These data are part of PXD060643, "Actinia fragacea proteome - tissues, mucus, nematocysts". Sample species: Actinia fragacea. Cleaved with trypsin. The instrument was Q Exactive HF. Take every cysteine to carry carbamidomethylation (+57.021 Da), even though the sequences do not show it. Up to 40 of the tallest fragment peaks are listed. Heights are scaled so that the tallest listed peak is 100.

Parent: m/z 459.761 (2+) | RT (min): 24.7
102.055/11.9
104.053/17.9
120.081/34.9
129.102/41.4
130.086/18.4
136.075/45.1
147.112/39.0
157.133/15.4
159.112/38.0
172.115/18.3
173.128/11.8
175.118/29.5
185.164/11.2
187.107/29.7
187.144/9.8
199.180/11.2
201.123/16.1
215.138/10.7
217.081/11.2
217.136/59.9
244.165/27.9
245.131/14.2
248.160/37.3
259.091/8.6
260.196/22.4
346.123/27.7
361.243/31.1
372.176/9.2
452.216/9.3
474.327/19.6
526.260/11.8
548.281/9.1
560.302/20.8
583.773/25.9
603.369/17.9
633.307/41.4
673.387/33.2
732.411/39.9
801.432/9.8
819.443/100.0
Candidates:
  VSEEILTK (prob. 99%)
Mods: none | Chemical formula: C40H71N9O15 | Cleavages seen: 7 of 7 | From protein: Protein diaphanous homolog 2-like isoform X1 (LOC116294643, A0A6P8HZV1) | Residues: 893-900 | Neutral mass: 917.507 Da | Order not shown by the fragments: none
Ions assigned: imm E (102.055); y_1-H2O (129.102); y_1-NH3 (130.086); y_1 (147.112); a_2 (159.112); b_2 (187.107); y_2 (248.160); internal SEE (346.123); y_3 (361.243); internal EEI (372.176); y_4 (474.327); y_5 (603.369); y_6 (732.411); y_7-H2O (801.432); y_7 (819.443)